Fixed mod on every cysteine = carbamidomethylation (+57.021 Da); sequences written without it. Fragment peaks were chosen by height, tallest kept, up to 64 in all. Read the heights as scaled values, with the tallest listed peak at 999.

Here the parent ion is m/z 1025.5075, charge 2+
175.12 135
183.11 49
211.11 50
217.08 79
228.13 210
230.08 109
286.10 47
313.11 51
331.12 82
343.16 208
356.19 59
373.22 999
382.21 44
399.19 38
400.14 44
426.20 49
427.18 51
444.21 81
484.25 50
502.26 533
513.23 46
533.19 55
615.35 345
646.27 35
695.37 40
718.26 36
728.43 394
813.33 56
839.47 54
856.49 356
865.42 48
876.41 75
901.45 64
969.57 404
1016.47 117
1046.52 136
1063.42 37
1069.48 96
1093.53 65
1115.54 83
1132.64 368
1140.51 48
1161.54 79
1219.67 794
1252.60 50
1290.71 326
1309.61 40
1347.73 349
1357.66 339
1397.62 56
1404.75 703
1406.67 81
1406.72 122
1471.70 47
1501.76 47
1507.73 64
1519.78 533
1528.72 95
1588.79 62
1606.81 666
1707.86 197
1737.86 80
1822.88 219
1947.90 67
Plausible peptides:
1. INDTSDGGASYLQLLEPTR: firm, 99%
Modified residues: none | Elemental formula: C87H140N24O33 | Calculated monoisotopic mass: 2049.0015 Da | Matched intensity: 79% | Bonds covered: 16 of 18 | Organism: Streptomyces rimosus | Measured neutral mass: 2049.000 Da
Matched peaks: [(175.12, "y1"), (211.11, "b2-NH3"), (217.08, "int. DT"), (228.13, "b2"), (230.08, "int. ND"), (313.11, "int. NDT-H2O"), (331.12, "int. NDT"), (343.16, "b3"), (356.19, "y3-NH3"), (373.22, "y3"), (426.20, "b4-H2O"), (427.18, "b4-NH3"), (444.21, "b4"), (484.25, "y4-H2O"), (502.26, "y4"), (513.23, "b5-H2O"), (615.35, "y5"), (646.27, "b6"), (728.43, "y6"), (839.47, "y7-NH3"), (856.49, "y7"), (969.57, "y8"), (1132.64, "y9"), (1219.67, "y10"), (1290.71, "y11"), (1347.73, "y12"), (1404.75, "y13"), (1501.76, "y14-H2O"), (1519.78, "y14"), (1588.79, "y15-H2O"), (1606.81, "y15"), (1707.86, "y16"), (1822.88, "y17")]

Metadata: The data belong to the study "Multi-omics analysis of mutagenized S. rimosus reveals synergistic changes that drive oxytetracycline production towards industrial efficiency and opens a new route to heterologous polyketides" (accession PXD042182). Sample organism: Streptomyces rimosus subsp. rimosus. Recorded for this sample: material: cells. Cleavage enzyme: trypsin. Acquisition instrument: Q Exactive HF. Charge deconvolution was applied to those fragments whose charge was readable.